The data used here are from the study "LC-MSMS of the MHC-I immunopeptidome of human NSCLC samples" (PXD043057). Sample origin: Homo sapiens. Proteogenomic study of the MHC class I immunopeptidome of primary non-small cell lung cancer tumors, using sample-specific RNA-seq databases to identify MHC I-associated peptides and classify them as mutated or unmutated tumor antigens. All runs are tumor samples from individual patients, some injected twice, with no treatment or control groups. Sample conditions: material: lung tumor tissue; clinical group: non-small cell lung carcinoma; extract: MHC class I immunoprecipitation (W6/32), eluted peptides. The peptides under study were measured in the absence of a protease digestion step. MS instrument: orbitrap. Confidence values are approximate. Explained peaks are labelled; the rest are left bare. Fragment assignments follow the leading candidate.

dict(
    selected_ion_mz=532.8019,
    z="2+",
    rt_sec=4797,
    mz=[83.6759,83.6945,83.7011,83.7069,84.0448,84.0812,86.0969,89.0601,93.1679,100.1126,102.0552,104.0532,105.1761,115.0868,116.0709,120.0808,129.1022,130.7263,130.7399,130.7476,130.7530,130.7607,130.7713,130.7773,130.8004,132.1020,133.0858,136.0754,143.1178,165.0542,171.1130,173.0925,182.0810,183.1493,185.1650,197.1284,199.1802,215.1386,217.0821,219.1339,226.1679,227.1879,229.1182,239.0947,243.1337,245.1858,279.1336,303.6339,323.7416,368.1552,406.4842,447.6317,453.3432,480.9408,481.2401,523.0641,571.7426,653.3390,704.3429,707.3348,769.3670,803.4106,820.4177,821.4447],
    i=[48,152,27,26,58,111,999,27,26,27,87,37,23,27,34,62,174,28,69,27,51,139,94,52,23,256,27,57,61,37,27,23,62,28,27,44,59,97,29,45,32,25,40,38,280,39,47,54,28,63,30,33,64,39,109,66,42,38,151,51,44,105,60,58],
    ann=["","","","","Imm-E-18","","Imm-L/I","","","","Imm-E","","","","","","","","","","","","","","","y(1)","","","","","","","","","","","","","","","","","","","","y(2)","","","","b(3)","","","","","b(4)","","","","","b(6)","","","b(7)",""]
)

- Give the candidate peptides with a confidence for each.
  TEHIPEIIL
Chance of being right: 98%
Runners-up: none

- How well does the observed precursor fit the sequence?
  The deviation from the calculated m/z of 532.8030 is -2.0 ppm.

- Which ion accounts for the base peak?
  The peak at m/z 86.0969 belongs to Imm-L/I, i.e. the immonium ion of leucine or isoleucine.

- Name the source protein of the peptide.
  Ribosome production factor 1 (RPF1, Q9H9Y2), residues 240 to 248.

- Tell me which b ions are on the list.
  b3, b4, b6 and b7.